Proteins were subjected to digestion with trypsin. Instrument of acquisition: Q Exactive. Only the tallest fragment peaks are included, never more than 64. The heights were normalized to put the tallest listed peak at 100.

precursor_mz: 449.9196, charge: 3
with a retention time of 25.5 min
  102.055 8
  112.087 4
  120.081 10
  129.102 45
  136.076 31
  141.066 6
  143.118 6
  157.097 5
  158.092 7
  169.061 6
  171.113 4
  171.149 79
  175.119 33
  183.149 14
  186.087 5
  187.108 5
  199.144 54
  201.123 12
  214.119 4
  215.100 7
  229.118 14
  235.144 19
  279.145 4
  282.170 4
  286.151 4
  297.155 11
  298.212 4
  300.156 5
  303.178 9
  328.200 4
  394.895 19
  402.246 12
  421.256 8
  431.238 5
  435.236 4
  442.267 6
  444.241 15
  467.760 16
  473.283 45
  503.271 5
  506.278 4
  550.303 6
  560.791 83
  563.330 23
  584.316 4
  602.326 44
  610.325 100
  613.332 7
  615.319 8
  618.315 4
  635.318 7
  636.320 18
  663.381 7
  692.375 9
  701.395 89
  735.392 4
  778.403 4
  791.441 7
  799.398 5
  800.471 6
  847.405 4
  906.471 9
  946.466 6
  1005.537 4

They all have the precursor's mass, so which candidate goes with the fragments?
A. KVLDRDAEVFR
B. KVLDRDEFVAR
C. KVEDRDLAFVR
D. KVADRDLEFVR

D, i.e. KVADRDLEFVR.

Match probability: 0.99
Peak identities: 102.055: imm. E | 112.087: imm. R-NH3 | 120.081: imm. F | 158.092: y1-NH3 | 175.119: y1 | 421.256: y3 | 444.241: precursor-NH3+++ | 467.760: y7++ | 550.303: y4 | 560.791: y9++ | 610.325: y10++ | 663.381: y5 | 778.403: y6
Likely interfering peptide: VVVEAVAGR, 2+, precursor 450.27. Ions: 199.144: b2 | 298.212: b3 | 303.178: y3 | 402.246: y4 | 473.283: y5 | 602.326: y6 | 701.395: y7